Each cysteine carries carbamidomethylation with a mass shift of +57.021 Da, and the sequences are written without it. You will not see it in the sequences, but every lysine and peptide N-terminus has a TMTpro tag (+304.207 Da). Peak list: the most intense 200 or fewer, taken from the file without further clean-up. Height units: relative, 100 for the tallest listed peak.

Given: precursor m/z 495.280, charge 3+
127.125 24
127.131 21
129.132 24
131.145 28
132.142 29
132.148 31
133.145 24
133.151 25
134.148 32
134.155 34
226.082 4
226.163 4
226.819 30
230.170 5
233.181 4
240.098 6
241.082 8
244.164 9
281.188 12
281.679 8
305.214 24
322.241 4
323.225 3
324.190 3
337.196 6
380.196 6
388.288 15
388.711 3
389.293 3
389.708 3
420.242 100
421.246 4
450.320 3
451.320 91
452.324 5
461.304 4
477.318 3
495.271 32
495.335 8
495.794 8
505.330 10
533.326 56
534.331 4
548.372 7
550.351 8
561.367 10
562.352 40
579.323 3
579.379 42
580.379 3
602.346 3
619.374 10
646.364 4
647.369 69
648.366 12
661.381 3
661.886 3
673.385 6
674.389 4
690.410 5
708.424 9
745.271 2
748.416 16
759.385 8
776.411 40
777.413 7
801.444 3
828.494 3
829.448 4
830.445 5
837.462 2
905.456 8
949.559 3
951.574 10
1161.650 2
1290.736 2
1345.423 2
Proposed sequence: DLNEEQK
Est. probability: 99%
Modifications: only the fixed ones; Elemental formula: C51[13C]14H108N12[15N]4O22; Theoretical neutral mass: 1482.8175 Da; Explained intensity: 76%; Bonds covered: 6 of 6; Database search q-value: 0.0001; Source protein: Type I restriction enzyme endonuclease subunit (hsdR, Q6MH63); Species: Bdellovibrio bacteriovorus; Observed mass: 1482.818 Da; Stretches of unproven order: none
Fragment assignments:
m/z 420.24: b1
m/z 451.32: y1
m/z 647.37: b3
m/z 533.33: b2
m/z 579.38: y2
m/z 562.35: y2-NH3
m/z 776.41: b4
m/z 134.16: reporter
m/z 134.15: reporter
m/z 132.15: reporter
m/z 132.14: reporter
m/z 131.15: reporter
m/z 133.15: reporter
m/z 133.15: reporter
m/z 129.13: reporter
m/z 127.13: reporter
m/z 305.21: intact tag
m/z 127.13: reporter
m/z 748.42: a4
m/z 619.37: a3
m/z 505.33: a2
m/z 561.37: y2-H2O
m/z 708.42: y3
m/z 281.68: y2-NH3++
m/z 759.39: b4-NH3
m/z 905.46: b5
m/z 777.41: b4 iso1
m/z 452.32: y1 iso1
m/z 690.41: y3-H2O
m/z 534.33: b2 iso1
m/z 421.25: b1 iso1
m/z 226.16: y1++
m/z 580.38: y2 iso1
m/z 837.46: y4

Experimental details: Taxonomy: Bdellovibrio bacteriovorus HD100. Conditions of this sample: strain: HD100 and K-12 MG1655; material: cell pellet; genotype: wild type; medium: Ca/HEPES buffer. Digestion was done with trypsin. Which instrument? Orbitrap Fusion Lumos.